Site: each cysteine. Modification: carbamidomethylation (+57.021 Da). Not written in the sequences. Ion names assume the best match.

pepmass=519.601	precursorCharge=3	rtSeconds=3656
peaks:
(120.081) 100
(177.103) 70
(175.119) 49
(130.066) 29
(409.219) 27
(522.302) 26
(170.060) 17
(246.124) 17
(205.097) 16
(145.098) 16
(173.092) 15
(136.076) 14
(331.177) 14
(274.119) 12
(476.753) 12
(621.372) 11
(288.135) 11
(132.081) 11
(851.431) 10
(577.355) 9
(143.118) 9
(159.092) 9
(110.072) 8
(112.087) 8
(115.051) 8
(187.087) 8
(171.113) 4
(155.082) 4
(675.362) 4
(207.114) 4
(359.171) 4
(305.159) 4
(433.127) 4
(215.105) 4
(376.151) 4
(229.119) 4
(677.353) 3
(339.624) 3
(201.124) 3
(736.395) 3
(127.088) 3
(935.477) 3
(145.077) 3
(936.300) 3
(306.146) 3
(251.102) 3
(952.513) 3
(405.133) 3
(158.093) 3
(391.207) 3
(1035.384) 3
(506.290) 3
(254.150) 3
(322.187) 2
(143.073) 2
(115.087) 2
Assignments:
* 112.09 = immonium R-NH3
* 120.08 = immonium F
* 136.08 = immonium Y
* 143.12 = int AV-CO
* 145.10 = int TA-CO
* 155.08 = int TA-H2O
* 158.09 = y1-NH3
* 171.11 = int AV
* 173.09 = int TA
* 175.12 = y1
* 177.10 = a2
* 187.09 = b2-H2O
* 201.12 = int VE-CO
* 205.10 = b2
* 229.12 = int VE
* 288.14 = b3-H2O
* 306.15 = b3
* 359.17 = b4-H2O
* 376.15 = int PYD
* 476.75 = y7++
* 577.36 = y4
* 675.36 = y5-NH3
* 935.48 = y7-NH3
* 952.51 = y7
Sequence: GFTAVEPYDFVRR (90%)
Matched intensity: 60%
Bonds covered: 5 of 12
Order not shown by the fragments: G1-F2, A4-E6, P7-D9, F10-R12

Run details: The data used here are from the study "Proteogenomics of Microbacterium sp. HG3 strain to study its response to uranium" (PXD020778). Origin (species): Microbacterium sp. Experimental condition: strain: HG3. enzyme=trypsin. For these measurements the instrument was Q Exactive HF.